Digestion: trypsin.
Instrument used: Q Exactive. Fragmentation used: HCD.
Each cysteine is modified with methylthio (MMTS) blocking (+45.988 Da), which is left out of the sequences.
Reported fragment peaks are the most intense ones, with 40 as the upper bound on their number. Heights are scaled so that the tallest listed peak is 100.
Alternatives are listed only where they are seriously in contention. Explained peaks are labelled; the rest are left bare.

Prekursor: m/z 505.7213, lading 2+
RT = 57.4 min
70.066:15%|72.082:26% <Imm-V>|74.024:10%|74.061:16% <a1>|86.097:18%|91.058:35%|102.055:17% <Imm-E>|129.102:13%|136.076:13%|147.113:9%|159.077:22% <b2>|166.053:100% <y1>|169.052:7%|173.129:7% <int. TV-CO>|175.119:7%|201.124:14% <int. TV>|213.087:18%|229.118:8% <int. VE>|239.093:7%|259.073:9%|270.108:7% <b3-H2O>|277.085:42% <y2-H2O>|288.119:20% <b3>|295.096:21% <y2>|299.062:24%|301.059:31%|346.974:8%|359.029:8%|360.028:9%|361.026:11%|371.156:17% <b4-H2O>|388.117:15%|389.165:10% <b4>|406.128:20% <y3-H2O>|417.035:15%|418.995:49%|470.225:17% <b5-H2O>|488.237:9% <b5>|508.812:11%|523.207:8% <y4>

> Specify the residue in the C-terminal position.
M (methionine).

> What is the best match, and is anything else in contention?
TGETVVEEM[+15.9949] (confident)

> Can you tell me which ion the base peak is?
Peak at m/z 166.053, assigned y1: the last residue (M), charge 1+.

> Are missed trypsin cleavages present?
None present.

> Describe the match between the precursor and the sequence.
Expected m/z 505.7210; deviation +0.6 ppm.